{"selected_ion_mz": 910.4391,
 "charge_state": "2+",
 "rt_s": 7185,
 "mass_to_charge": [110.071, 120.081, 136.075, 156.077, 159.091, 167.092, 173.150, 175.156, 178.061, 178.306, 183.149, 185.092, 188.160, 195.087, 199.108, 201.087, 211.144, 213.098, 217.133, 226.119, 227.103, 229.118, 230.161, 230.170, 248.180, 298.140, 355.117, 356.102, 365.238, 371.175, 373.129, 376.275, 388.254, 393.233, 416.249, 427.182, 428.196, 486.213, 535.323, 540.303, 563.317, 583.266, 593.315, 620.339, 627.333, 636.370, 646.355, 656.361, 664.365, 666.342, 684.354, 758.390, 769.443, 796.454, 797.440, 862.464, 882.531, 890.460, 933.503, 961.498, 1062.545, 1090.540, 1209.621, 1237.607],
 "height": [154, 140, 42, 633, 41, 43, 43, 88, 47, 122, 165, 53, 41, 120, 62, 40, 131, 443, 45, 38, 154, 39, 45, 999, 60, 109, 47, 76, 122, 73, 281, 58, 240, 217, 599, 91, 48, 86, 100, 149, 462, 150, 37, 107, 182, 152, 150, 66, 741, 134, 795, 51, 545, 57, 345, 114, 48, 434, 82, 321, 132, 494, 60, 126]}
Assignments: immonium H = 110.07, immonium F = 120.08, y1 = 156.08, immonium W = 159.09, internal PL-CO = 183.15, y2-H2O = 195.09, internal TP = 199.11, internal EA = 201.09, internal PL = 211.14, y2 = 213.10, internal PE = 227.10, whole tag = 230.17, internal PEA = 298.14, y3-H2O = 355.12, internal PLC[+57.0215] = 371.18, y3 = 373.13, a1 = 388.25, b1 = 416.25, internal PEAE = 427.18, internal PLC[+57.0215]G = 428.20, y4 = 486.21, a2 = 535.32, b2 = 563.32, y5 = 583.27, a3 = 636.37, b3-H2O = 646.36, b3 = 664.37, a5 = 862.46, b5 = 890.46, a6 = 933.50, b6 = 961.50, a7 = 1062.55, b7 = 1090.54, a8 = 1209.62, b8 = 1237.61
ID: [+229.1629]-WFTPEAEFPLC[+57.0215]GH, probability 0.99
PTMs: a TMT 6/10/11-plex tag on the N-terminus and carbamidomethylation on C11
Formula: C83[13C]4H119N18[15N]O22S
Calculated mass: 1818.8602 Da
Error: +1.9 ppm
Explained intensity: 69%
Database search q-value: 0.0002
Taxon: Mus musculus
Precursor neutral mass: 1818.864 Da

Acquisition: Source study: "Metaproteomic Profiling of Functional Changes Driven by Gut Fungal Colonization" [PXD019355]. The biological source of the sample is Mus musculus. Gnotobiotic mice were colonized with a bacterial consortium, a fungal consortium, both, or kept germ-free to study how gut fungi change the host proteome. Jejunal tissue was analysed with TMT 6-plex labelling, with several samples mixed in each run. Recorded for this sample: material: jejunal tissue. The digest was prepared with trypsin. MS instrument: Orbitrap Fusion Lumos | fragmentation: HCD.